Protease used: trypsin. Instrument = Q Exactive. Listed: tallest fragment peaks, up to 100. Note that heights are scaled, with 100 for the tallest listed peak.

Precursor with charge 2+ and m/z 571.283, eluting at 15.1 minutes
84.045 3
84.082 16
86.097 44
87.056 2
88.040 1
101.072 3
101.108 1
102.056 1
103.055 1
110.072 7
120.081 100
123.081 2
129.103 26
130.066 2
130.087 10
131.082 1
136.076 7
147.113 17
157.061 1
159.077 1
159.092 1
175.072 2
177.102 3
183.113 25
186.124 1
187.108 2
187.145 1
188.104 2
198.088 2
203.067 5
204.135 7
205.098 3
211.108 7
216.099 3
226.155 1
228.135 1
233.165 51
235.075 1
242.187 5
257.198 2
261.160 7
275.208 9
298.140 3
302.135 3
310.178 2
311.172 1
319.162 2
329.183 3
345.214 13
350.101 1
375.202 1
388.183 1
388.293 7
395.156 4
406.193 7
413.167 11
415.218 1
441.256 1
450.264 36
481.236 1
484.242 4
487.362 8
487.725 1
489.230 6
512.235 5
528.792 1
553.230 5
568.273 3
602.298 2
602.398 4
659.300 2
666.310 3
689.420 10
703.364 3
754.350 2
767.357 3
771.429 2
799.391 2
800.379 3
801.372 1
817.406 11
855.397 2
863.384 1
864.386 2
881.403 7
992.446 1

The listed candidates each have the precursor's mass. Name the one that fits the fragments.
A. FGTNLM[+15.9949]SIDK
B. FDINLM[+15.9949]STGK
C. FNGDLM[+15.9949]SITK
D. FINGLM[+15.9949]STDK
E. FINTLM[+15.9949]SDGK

It is E, FINTLM[+15.9949]SDGK. Matching the b and y ions to the spectrum gives 2 for A, 2 for B, 1 for C, 5 for D and 10 for E.

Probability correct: 99%
Labelled peaks:
F immonium 120.081
a2+ 233.165
L/I immonium 86.097
y1-H2O+ 129.103
y1+ 147.113
K-NH3 immonium 84.082
y8-CH4SO+ 817.406
y1-NH3+ 130.087
y2+ 204.135
y4+ 406.193
y8+ 881.403
b2+ 261.160
y9-NH3++ 489.230
y5+ 553.230
int. SD 203.067
y7-CH4SO+ 703.364
int. NT 216.099
y6+ 666.310
y7+ 767.357
int. INT 329.183
y3-NH3+ 302.135
N immonium 87.056
y3+ 319.162
int. NT-H2O 198.088
int. NT-CO 188.104
y8-NH3+ 864.386
y2-NH3+ 187.108
int. SD-CO 175.072
int. IN 228.135
int. INT-H2O 311.172
b3+ 375.202
y4-H2O+ 388.183
y8-H2O+ 863.384
K immonium 101.108
y2-H2O+ 186.124
D immonium 88.040
int. M[+15.9949]S 235.075
int. M[+15.9949]SD 350.101